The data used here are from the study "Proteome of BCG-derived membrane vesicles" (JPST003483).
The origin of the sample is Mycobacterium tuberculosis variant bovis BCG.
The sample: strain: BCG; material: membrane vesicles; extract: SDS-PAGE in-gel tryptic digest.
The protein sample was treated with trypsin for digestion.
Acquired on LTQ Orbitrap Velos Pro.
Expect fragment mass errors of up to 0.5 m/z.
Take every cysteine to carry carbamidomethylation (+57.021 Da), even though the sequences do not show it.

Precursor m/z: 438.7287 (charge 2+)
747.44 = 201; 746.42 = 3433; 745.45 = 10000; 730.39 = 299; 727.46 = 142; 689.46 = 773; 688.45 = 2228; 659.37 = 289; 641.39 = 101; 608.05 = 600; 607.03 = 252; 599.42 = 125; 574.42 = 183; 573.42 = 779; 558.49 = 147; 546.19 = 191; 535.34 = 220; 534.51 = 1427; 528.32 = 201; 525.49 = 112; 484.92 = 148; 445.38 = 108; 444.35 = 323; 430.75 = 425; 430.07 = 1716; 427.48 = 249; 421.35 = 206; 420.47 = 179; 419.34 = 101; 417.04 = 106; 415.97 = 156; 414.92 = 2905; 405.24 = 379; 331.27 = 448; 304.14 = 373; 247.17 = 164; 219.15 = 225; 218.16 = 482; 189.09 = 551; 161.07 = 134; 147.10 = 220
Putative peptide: MGDELLAK 99%
Modifications: none
Precursor error: +0.7 ppm
Neutral mass: 875.443 Da
Annotation: 147.10 [y(1)]; 189.09 [b(2)]; 218.16 [y(2)]; 304.14 [b(3)]; 331.27 [y(3)]; 405.24 [a(4)]; 430.07 [p-18(2+)]; 444.35 [y(4)]; 445.38 [y(4) isotope]; 528.32 [b(5)-18]; 573.42 [y(5)]; 574.42 [y(5) isotope]; 659.37 [b(6)]; 688.45 [y(6)]; 689.46 [y(6) isotope]; 730.39 [b(7)]; 745.45 [y(7)]; 746.42 [y(7) isotope]